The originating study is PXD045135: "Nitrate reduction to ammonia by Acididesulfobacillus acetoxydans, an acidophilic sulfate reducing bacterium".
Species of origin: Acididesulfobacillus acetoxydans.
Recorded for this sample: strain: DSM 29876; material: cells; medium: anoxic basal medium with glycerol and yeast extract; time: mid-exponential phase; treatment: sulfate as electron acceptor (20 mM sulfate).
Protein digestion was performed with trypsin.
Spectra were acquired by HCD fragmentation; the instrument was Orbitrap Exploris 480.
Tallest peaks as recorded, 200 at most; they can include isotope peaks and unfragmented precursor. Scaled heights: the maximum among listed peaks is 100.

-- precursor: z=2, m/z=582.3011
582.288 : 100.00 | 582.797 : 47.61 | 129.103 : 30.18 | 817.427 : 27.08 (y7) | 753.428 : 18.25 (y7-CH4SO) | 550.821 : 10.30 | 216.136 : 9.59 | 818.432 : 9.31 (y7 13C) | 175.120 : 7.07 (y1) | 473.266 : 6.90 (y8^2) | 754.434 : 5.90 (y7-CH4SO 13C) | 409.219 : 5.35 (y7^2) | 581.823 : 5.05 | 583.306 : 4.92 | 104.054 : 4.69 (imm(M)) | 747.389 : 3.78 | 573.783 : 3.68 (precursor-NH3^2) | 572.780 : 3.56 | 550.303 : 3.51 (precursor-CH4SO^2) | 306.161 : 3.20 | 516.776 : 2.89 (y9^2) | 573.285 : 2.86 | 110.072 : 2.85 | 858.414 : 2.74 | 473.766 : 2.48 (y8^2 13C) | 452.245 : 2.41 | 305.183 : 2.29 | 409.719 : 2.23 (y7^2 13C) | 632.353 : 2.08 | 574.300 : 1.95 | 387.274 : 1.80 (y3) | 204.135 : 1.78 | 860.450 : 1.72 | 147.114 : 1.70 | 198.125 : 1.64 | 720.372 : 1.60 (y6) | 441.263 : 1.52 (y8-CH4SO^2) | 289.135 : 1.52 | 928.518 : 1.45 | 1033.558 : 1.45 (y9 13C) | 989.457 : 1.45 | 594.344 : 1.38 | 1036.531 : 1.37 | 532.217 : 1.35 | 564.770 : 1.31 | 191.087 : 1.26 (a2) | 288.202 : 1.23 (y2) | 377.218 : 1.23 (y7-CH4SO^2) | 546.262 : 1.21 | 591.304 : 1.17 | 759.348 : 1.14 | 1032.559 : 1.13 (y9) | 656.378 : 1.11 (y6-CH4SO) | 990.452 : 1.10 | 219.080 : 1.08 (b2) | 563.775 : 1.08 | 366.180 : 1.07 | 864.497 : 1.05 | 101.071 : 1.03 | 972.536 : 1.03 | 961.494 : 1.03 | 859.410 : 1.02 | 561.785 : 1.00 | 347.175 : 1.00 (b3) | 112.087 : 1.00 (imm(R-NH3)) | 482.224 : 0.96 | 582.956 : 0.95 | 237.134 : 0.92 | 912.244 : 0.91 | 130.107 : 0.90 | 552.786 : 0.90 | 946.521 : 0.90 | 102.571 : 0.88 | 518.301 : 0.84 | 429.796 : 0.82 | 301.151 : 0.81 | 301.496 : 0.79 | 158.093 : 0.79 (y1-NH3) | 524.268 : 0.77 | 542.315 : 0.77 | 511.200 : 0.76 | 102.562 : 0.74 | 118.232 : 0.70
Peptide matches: {"MSKPAM(ox)DVLR": "99%"}
Mods: oxidation on M6 | Chemical formula: C48H86N14O15S2 | Error: +3.3 ppm | Bonds covered: 7 of 9 | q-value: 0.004 | Protein: RNA polymerase sigma factor 54 interaction domain protein (DEACI_0791, A0A8S0X6T4) | Protein positions: 353-362 | Protein's organism: Acididesulfobacillus acetoxydans